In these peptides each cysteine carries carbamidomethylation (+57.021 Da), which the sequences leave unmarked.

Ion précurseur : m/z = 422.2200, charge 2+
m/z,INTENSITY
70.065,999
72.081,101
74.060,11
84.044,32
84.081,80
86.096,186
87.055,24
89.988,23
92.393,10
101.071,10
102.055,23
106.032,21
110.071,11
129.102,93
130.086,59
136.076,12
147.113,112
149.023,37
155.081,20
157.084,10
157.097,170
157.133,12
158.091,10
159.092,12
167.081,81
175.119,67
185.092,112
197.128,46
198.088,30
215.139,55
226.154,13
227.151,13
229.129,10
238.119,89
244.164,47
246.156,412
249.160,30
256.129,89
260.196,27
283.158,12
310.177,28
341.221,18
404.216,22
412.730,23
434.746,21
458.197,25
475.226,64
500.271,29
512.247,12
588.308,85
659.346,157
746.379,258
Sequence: PSAINDAR (99%)
Chemical formula: C34H58N12O13
Calculated mass: 842.4246 Da
Share of listed intensity explained: 72%
Precursor neutral mass: 842.425 Da
Peak assignments: 70.065 (imm. P) | 86.096 (imm. L/I) | 87.055 (imm. N) | 157.097 (a2) | 158.091 (y1-NH3) | 167.081 (b2-H2O) | 175.119 (y1) | 185.092 (b2) | 229.129 (y2-NH3) | 238.119 (y4++) | 246.156 (y2) | 256.129 (b3) | 458.197 (y4-NH3) | 475.226 (y4) | 588.308 (y5) | 659.346 (y6) | 746.379 (y7)

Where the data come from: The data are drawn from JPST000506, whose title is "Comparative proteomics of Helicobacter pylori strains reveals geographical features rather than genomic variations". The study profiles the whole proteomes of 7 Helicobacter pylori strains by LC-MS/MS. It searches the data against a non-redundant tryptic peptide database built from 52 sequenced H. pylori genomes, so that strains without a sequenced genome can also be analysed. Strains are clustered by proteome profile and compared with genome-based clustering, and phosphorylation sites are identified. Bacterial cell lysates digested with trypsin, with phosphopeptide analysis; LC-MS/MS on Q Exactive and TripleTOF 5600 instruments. Recorded for this sample: organism: Helicobacter pylori. The peptides come from proteins digested with trypsin.